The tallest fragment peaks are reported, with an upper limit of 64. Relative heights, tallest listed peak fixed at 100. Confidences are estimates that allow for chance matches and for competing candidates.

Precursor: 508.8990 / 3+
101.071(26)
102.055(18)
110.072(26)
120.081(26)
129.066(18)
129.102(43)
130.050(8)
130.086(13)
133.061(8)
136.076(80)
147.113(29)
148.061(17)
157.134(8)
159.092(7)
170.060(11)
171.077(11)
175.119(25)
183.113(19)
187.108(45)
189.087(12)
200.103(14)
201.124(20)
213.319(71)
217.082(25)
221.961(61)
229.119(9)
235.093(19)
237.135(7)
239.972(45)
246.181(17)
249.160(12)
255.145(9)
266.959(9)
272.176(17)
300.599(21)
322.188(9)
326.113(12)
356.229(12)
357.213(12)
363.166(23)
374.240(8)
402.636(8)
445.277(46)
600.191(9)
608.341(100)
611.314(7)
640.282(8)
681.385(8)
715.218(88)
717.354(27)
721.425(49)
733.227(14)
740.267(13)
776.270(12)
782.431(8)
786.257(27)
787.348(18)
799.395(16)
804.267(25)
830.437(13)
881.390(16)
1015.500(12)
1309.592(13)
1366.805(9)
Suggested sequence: EGHM[Oxidation]M[Oxidation]DALYAQVK
Confidence: very strong
Modified residues: oxidation on M4 and oxidation on M5
Molecular formula: C64H101N17O22S2
Precursor mass error: +0.2 ppm
Explained intensity: 51%
Bond coverage: 7 of 12
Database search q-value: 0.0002
Observed mass: 1523.675 Da
Explained peaks:
101.071(26) "imm Q"
102.055(18) "a1"
110.072(26) "imm H"
120.081(26) "?"
129.066(18) "?"
129.102(43) "y1-H2O"
130.050(8) "?"
130.086(13) "y1-NH3"
133.061(8) "?"
136.076(80) "imm Y"
147.113(29) "y1"
148.061(17) "?"
157.134(8) "?"
159.092(7) "?"
170.060(11) "?"
171.077(11) "?"
175.119(25) "?"
183.113(19) "?"
187.108(45) "?"
189.087(12) "?"
200.103(14) "int. AQ"
201.124(20) "?"
213.319(71) "?"
217.082(25) "?"
221.961(61) "?"
229.119(9) "?"
235.093(19) "?"
237.135(7) "?"
239.972(45) "?"
246.181(17) "y2"
249.160(12) "?"
255.145(9) "?"
266.959(9) "?"
272.176(17) "?"
300.599(21) "b5-H2O²⁺"
322.188(9) "?"
326.113(12) "?"
356.229(12) "y3-H2O"
357.213(12) "y3-NH3"
363.166(23) "int. YAQ"
374.240(8) "y3"
402.636(8) "b7²⁺"
445.277(46) "y4"
600.191(9) "b5-H2O"
608.341(100) "y5"
611.314(7) "?"
640.282(8) "?"
681.385(8) "?"
715.218(88) "b6-H2O"
717.354(27) "?"
721.425(49) "y6"
733.227(14) "b6"
740.267(13) "b7-CH4SO"
776.270(12) "a7"
782.431(8) "?"
786.257(27) "b7-H2O"
787.348(18) "?"
799.395(16) "?"
804.267(25) "b7"
830.437(13) "?"
881.390(16) "?"
1015.500(12) "?"
1309.592(13) "?"
1366.805(9) "?"

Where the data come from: In terms of species, the sample is from Homo sapiens. Experimental condition: strain: HEK293; material: cell lysate pull-down (bound fraction); extract: nanotrap immunoprecipitation. The digest was prepared with trypsin. Which instrument? Q Exactive HF. The peak lists were processed by MaxQuant, which moves fragments of known charge to their 1+ m/z.